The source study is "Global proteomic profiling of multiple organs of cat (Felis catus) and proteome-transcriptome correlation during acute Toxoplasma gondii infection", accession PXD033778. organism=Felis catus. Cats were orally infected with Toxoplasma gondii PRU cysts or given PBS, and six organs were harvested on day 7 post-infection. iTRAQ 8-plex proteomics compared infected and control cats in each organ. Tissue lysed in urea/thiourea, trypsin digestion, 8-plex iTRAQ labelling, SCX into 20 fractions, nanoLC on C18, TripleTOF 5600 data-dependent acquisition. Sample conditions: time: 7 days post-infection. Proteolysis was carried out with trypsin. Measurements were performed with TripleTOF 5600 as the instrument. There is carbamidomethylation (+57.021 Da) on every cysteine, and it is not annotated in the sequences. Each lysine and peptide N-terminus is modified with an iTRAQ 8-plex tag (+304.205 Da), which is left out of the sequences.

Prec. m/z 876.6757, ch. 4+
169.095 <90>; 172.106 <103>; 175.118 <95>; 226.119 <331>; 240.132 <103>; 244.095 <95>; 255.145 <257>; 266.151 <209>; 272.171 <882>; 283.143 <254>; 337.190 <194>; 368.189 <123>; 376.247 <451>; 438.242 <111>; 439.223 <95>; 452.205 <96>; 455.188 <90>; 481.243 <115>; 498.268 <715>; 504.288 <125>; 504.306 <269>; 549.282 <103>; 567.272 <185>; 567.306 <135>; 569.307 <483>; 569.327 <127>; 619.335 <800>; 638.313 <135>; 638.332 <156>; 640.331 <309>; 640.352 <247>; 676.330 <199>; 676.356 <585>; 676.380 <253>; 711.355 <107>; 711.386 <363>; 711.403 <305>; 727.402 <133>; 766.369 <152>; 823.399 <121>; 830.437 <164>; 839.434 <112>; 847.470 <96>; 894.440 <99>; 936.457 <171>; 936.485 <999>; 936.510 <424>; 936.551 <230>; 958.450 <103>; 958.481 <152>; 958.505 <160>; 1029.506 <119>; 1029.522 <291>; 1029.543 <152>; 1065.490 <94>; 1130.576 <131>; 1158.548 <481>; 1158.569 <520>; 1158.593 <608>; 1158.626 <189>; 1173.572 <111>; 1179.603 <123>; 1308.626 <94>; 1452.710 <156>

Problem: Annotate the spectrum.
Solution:
936.49: y(9)
272.17: y(2)
619.34: b(3)
498.27: y(4)
676.36: b(4)
1158.57: b(9)
569.31: y(5)
376.25: b(1)
711.39: y(7)
226.12: int. PQ
640.33: y(6)
1029.52: b(8)
504.31: b(2)
255.15: y(2)-NH3
266.15: int. PPA
830.44: b(6)
958.48: b(7)
1130.58: a(9)
368.19: int. PQAA
481.24: y(4)-NH3
839.43: y(8)
1173.57: y(24)++
240.13: int. PAA
175.12: y(1)
1308.63: y(12)
169.10: int. PA

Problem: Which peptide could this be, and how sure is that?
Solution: AQDGPGQAEPPAATEAQGAGSENEPQAAAPEPR (0.99)

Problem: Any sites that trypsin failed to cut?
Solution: None present.

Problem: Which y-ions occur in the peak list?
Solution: y1, y2, y4, y5, y6, y7, y8, y9, y12 and y24.

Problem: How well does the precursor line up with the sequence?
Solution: Against the calculated m/z of 876.6699, the error is +6.7 ppm.

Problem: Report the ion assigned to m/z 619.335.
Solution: You are looking at b(3) at m/z 619.335, which corresponds to the first 3 residues (AQD), charge 1+.